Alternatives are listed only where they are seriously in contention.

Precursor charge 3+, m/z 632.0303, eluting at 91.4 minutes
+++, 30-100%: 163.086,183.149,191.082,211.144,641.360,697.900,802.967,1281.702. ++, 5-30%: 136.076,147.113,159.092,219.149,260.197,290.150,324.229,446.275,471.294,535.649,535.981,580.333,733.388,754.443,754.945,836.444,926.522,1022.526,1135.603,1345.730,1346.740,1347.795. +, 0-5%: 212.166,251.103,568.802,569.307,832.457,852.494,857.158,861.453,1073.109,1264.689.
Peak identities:
mz,ion
147.113,y1 +K
260.197,y2 +L
446.275,y3 +W
1281.702,y11
641.360,y11^2
697.900,y12^2 +L
754.443,y13^2 +L
802.967,y14^2 +P
535.649,y14^3
852.494,y15^2 +V
191.082,b1 +[Carbamyl]-F
290.150,b2 +V
1264.689,y11-NH3
163.086,a1
183.149,int(PL-CO)
211.144,int(PL)
324.229,int(PLL)
159.092,Imm-W
Rank 1: [Carbamyl]-FVPLLPGNRSPNLWLK
Assignment confidence: 0.99
Mods: carbamylation on the N-terminus | Calculated mass: 1893.0625 Da | Share of listed intensity explained: 79% | Species: Homo sapiens | Residues the ladder does not order: P6-L13

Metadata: Taxonomy: Homo sapiens. Digestion of the proteins employed trypsin. The peptide ions were fragmented by HCD.